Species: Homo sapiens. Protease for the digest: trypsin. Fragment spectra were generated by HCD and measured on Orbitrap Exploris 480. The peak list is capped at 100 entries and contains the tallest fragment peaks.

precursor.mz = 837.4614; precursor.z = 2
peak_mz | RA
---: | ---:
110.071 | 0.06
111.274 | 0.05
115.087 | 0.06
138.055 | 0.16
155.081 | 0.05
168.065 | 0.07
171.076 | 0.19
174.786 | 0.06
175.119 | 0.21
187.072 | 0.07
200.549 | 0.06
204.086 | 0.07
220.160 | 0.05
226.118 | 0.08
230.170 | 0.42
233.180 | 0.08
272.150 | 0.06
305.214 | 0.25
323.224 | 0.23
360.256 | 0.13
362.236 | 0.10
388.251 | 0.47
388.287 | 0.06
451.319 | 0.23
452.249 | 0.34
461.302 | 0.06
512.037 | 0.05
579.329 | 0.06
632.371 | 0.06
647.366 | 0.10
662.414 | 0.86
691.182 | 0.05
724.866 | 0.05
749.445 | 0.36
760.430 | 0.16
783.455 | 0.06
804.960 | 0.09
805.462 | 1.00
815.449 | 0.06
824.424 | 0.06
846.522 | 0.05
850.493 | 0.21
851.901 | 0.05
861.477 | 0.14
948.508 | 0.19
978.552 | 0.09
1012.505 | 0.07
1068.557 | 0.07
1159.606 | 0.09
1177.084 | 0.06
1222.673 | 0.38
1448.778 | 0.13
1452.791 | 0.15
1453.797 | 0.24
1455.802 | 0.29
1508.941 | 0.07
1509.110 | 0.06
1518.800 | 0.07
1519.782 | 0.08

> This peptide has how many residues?
Peptide length = 10 residues.

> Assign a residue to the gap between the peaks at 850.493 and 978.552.
Subtraction gives 128.059, which matches the residue mass of glutamine (Q) (128.059).

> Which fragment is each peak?
451.32 [y1]; 662.41 [y4]; 749.45 [y5]; 850.49 [y6]; 978.55 [y7]; 1222.67 [y9]; 452.25 [b1]; 824.42 [b4]; 1012.51 [b6]; 632.37 [b3-CH4SO]; 760.43 [b4-CH4SO]; 861.48 [b5-CH4SO]; 948.51 [b6-CH4SO]; 1159.61 [b9-CH4SO]; 805.46 [prec-CH4SO²⁺]; 305.21 [whole tag]

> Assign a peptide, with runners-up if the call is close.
{"(+304.21)-M(+15.99)PFQTSPGGK(+304.21)": "99%"}